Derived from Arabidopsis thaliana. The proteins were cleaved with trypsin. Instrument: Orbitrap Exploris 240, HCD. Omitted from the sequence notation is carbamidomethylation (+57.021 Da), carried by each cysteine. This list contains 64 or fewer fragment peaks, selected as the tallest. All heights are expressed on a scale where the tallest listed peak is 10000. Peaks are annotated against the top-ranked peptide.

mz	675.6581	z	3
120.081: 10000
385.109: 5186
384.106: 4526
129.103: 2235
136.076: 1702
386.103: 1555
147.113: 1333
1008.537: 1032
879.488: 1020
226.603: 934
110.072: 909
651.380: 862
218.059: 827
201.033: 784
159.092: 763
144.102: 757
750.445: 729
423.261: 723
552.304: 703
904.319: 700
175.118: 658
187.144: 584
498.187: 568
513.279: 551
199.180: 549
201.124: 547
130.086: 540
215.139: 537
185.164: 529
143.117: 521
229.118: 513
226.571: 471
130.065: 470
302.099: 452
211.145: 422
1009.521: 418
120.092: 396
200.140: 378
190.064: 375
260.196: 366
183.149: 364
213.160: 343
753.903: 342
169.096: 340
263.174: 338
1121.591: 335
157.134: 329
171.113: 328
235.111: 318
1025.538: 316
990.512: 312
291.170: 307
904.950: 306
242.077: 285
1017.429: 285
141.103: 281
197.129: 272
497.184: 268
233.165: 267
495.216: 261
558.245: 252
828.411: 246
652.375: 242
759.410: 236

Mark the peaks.
y1+ at 147.113, y2+ at 260.196, y3+ at 423.261, y4+ at 552.304, y5+ at 651.380, y6+ at 750.445, y7+ at 879.488, y8+ at 1008.537, y9+ at 1121.591, y12++ at 753.903, b2+ at 218.059, b9+ at 1017.429, y1-H2O+ at 129.103, y1-NH3+ at 130.086, y8-H2O+ at 990.512, a2+ at 190.064, int(DDA) at 302.099, imm Y at 136.076

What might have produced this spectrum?
GCDDAKQELEEVVEYLK, near certain

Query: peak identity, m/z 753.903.
m/z: 753.903 | Ion: y12++ | Description: the last 12 residues (KQELEEVVEYLK), charge 2+

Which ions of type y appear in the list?
y1, y2, y3, y4, y5, y6, y7, y8, y9 and y12.